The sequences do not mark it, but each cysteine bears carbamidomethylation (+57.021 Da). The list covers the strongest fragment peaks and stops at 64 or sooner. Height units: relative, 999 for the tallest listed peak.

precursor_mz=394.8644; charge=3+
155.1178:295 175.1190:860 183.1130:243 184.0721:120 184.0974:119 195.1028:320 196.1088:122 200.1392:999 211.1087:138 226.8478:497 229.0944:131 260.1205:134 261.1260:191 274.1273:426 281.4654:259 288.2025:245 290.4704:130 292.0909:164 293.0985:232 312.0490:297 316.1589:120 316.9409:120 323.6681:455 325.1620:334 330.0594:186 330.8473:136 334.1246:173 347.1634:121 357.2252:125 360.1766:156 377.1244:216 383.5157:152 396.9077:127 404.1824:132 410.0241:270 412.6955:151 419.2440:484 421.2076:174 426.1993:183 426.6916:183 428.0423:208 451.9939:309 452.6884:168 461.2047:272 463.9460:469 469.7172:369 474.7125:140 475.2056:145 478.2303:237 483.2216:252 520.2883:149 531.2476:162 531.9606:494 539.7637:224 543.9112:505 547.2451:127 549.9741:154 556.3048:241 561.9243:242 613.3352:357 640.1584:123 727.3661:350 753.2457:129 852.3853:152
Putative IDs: {"NINNNGHMLR": "99%"}
Theoretical neutral mass: 1181.5724 Da
Intensity explained: 27%
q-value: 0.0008
Source protein: Maltoporin (lamB, Q8X5W7)
Position in protein: 287-296
Protein's organism: Escherichia coli
Neutral mass: 1181.571 Da
Specificity: one end was not made by the enzyme
Marked peaks: 175.1190 [y1], 200.1392 [a2], 211.1087 [b2-NH3], 288.2025 [y2], 412.6955 [y7-NH3^2], 419.2440 [y3], 421.2076 [y7^2], 469.7172 [y8-NH3^2], 478.2303 [y8^2], 556.3048 [y4], 727.3661 [y6]

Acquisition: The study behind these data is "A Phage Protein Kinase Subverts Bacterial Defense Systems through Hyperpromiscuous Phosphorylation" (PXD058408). Organism(s): Escherichia coli. Sample details: material: cells. Digestion was done with trypsin. Fragmentation by HCD.